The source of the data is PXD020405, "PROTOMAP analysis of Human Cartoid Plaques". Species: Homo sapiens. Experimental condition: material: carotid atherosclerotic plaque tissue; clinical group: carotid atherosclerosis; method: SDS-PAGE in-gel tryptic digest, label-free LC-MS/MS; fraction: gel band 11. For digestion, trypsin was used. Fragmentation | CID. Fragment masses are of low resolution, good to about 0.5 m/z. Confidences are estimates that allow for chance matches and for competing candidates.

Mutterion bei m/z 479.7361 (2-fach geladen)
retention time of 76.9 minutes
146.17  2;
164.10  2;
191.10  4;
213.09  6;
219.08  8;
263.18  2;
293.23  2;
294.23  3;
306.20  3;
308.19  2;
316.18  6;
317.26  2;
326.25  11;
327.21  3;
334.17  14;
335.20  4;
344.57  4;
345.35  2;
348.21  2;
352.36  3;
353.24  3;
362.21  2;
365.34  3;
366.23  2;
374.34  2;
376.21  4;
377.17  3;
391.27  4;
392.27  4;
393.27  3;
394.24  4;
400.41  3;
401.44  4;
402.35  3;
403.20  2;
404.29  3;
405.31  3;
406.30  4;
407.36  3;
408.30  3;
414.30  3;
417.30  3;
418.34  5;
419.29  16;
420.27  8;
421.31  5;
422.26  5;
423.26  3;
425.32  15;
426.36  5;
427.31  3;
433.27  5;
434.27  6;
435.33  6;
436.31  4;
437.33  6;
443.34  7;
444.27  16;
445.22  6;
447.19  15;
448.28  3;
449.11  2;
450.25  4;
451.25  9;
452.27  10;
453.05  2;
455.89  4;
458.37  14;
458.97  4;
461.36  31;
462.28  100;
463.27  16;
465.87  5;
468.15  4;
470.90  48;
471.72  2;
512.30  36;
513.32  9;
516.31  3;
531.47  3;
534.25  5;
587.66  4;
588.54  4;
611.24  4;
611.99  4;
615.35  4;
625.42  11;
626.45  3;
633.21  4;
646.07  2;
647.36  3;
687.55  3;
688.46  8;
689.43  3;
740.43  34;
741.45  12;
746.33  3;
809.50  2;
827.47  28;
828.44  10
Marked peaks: 470.90 (prec-H2O 2+) | 512.30 (y5) | 740.43 (y7) | 827.47 (y8) | 425.32 (y4) | 447.19 (b4) | 334.17 (b3) | 741.45 (y7 iso1) | 326.25 (y3) | 625.42 (y6) | 828.44 (y8 iso1) | 513.32 (y5 iso1) | 219.08 (b2) | 213.09 (y2) | 316.18 (b3-H2O) | 426.36 (y4 iso1) | 534.25 (b5) | 615.35 (b6-H2O) | 191.10 (a2) | 306.20 (a3) | 448.28 (b4 iso1) | 626.45 (y6 iso1) | 746.33 (b7) | 308.19 (y3-H2O)
Peptide: MSDLSVIGH, probability 99%
Formula: C40H67N11O14S | Theoretical neutral mass: 957.4590 Da | Intensity explained: 40% | Taxon: Homo sapiens | Neutral mass: 957.458 Da | Cleavage: one end was not made by the enzyme | Residues whose order the peaks leave open: G8-H9